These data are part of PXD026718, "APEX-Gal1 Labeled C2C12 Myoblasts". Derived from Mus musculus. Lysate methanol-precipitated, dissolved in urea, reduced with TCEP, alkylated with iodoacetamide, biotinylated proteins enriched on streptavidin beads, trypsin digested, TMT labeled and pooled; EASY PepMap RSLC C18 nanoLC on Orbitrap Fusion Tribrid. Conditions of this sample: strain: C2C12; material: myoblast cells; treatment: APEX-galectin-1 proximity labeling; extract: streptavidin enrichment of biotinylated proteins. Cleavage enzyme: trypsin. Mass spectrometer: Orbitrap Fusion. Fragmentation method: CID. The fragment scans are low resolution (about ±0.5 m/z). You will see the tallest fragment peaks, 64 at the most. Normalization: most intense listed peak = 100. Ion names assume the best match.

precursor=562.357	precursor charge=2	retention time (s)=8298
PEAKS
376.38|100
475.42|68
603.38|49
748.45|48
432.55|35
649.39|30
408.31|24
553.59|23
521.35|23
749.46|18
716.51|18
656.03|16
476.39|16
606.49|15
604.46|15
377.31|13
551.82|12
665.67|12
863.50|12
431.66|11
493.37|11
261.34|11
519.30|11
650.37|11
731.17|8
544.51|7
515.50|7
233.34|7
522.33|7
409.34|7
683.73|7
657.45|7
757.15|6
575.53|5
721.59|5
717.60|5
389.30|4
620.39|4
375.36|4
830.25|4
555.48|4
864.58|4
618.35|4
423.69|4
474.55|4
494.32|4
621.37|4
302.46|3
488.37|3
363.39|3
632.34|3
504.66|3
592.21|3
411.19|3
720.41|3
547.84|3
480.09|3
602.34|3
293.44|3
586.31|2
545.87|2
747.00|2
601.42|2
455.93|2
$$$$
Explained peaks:
233.34 a2+
261.34 b2+
376.38 y1+
377.31 y1+ isotope
408.31 b3+
409.34 b3+ isotope
432.55 y5++
475.42 y2+
476.39 y2+ isotope
493.37 a4+
521.35 b4+
522.33 b4+ isotope
553.59 precursor-H2O++
603.38 y3+
604.46 y3+ isotope
632.34 b5-NH3+
649.39 b5+
650.37 b5+ isotope
716.51 y4+
717.60 y4+ isotope
748.45 b6+
749.46 b6+ isotope
863.50 y5+
864.58 y5+ isotope
Proposed sequence: LFFLQVK[TMT6plex]
Probability correct: 0.98
Alternatives: none
Modifications: a TMT 6/10/11-plex tag on K7
Molecular formula: C54[13C]4H91N10[15N]O11
Share of listed intensity explained: 72%
Bond coverage: 5 of 6
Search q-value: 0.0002
Precursor neutral mass: 1122.699 Da